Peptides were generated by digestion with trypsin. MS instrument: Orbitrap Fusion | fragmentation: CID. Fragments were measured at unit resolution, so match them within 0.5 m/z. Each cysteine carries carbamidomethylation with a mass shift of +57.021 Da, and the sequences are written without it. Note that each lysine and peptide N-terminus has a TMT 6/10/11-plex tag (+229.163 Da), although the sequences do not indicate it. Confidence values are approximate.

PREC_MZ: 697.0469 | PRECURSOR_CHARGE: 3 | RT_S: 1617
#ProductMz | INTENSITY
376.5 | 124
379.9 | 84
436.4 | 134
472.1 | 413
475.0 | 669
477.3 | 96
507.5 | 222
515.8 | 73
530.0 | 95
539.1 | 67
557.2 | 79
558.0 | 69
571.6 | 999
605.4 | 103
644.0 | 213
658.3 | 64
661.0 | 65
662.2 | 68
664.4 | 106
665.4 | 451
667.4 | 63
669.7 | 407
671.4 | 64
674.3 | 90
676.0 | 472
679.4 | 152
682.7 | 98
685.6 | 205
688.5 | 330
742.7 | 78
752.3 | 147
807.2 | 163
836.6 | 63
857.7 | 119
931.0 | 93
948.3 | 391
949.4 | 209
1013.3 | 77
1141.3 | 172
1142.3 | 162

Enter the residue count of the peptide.
A total of 14 residues.

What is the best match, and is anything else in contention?
YHNNLAAQPVM(ox)QTK
Confidence: 99%

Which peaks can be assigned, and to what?
b4^2: 379.9
b5^2: 436.4
b6^2: 472.1
y6^2: 475.0
y2: 477.3
b7^2: 507.5
b2: 530.0
y7^2: 539.1
b8^2: 571.6
y3: 605.4
b3: 644.0
b10^2: 669.7
b11^2: 742.7
y4: 752.3
b12^2: 807.2
b13^2: 857.7
y6: 948.3
y6 13C: 949.4
b7: 1013.3
b8: 1141.3

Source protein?
Kelch-like protein 36 (KLHL36, Q8N4N3), residues 273 to 286.

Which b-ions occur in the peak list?
b2, b3, b4, b5, b6, b7, b8, b10, b11, b12 and b13.

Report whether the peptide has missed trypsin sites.
There are none.